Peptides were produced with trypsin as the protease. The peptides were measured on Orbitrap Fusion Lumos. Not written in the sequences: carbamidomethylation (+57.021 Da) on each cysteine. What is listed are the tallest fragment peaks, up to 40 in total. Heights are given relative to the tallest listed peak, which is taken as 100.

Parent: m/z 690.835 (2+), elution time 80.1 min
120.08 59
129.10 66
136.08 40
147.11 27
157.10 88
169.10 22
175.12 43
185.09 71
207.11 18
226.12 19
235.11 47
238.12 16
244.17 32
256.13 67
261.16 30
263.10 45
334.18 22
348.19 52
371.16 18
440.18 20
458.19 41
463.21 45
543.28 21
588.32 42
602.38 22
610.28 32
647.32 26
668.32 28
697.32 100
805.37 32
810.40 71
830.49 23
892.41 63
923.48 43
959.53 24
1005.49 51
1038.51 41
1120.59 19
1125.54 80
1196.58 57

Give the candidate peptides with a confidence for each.
SPASDLLSFDSNK
Match probability: 99%
Could also be: none

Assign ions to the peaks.
Imm-F (120.08); y1-H2O+ (129.10); y1+ (147.11); a2+ (157.10); int. PA (169.10); b2+ (185.09); int. SF-CO (207.11); int. SF (235.11); b3-H2O+ (238.12); b3+ (256.13); y2+ (261.16); int. FD (263.10); y3+ (348.19); int. PASD (371.16); b5-H2O+ (440.18); b5+ (458.19); y4+ (463.21); y5+ (610.28); y12++ (647.32); y6+ (697.32); y7+ (810.40); y8+ (923.48); y9+ (1038.51); y10+ (1125.54); y11+ (1196.58)

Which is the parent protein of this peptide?
Interphotoreceptor matrix proteoglycan 1 (IMPG1, Q17R60), residues 317 to 329.

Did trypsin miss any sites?
No.